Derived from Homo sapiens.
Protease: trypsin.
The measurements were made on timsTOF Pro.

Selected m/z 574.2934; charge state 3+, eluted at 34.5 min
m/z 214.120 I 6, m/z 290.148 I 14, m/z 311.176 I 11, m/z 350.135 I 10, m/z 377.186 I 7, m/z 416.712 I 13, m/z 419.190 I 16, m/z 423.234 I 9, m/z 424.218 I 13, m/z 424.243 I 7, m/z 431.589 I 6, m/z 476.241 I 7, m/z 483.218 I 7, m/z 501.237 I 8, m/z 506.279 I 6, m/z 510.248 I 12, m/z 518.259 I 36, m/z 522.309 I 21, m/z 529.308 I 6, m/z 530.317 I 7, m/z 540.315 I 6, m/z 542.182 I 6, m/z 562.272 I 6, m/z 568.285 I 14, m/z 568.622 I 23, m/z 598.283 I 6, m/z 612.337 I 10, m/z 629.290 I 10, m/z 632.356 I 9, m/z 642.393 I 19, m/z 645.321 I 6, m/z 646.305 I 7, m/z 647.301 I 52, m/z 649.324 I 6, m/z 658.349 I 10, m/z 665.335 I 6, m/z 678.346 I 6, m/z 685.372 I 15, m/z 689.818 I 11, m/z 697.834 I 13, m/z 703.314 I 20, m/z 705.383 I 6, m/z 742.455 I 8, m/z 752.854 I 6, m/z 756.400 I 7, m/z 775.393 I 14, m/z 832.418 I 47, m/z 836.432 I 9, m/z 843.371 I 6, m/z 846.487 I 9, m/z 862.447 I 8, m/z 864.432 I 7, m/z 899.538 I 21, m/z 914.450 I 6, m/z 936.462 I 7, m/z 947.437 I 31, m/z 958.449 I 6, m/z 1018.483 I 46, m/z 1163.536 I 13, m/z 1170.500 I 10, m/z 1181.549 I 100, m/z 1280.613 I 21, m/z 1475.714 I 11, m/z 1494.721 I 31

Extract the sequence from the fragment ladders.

At charge 3+, a precursor m/z of 574.2934 gives a neutral mass of 1719.858 Da.

y ions read from the C-terminal end; the starting point is water plus a proton (19.018):
y2 290.148: +271.130 = perhaps D + R (order unknown)
y3 419.190: +129.042 = E
y4 518.259: +99.069 = V
y5 647.301: +129.042 = E
y6 775.393: +128.092 = K
y7 832.418: +57.025 = G
y8 947.437: +115.019 = D
y9 1018.483: +71.046 = A
y10 1181.549: +163.066 = Y
y11 1280.613: +99.064 = V
Gap between the last y ion and the whole peptide (MH+): 440.25 = an unread stretch

Result: <gap 440.25>VYADGKEVE<gap 271.130>, incomplete where a mass is shown.

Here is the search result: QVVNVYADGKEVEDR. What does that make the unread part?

Gap 440.25 -> QVVN (440.238)
Gap 271.130 -> DR (271.128)
Total: 1719.843 Da calculated, 1719.858 Da from the precursor.

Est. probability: 0.99
Annotated peaks: 290.148 [y2], 419.190 [y3], 518.259 [y4], 647.301 [y5], 775.393 [y6], 832.418 [y7], 416.712 [y7²⁺], 947.437 [y8], 1018.483 [y9], 1181.549 [y10], 1280.613 [y11], 697.834 [y12²⁺], 540.315 [b5], 501.237 [y4-NH3], 629.290 [y5-H2O], 1163.536 [y10-H2O], 1475.714 [y13-H2O], 423.234 [b4-H2O], 424.218 [b4-NH3], 522.309 [b5-H2O], 685.372 [b6-H2O], 756.400 [b7-H2O], 568.285 [prec-H2O³⁺], 214.120 [int VN], 350.135 [int YAD], 377.186 [int NVY], 568.622 [prec-H2O³⁺ 13C]